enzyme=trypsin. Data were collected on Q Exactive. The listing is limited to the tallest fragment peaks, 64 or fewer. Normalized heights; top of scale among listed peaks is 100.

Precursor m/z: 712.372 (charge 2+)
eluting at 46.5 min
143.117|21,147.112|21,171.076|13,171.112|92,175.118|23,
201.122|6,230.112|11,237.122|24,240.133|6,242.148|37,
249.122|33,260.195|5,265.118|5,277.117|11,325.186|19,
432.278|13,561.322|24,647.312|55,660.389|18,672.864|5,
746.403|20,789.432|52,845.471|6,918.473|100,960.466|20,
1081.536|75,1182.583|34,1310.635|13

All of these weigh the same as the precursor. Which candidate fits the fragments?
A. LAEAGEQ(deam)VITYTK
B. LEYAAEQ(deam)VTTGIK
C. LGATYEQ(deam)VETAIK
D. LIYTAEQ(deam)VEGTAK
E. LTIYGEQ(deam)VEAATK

C - LGATYEQ(deam)VETAIK.

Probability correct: 99%
Fragment annotation: 147.112 (y(1)); 260.195 (y(2)); 432.278 (y(4)); 561.322 (y(5)); 660.389 (y(6)); 789.432 (y(7)); 918.473 (y(8)); 1081.536 (y(9)); 1182.583 (y(10)); 1310.635 (y(12)); 171.112 (b(2)); 242.148 (b(3)); 647.312 (y(12)-NH3^2); 325.186 (b(4)-H2O); 143.117 (a(2)); 230.112 (int(GAT)); 237.122 (int(TY-CO)); 265.118 (int(TY))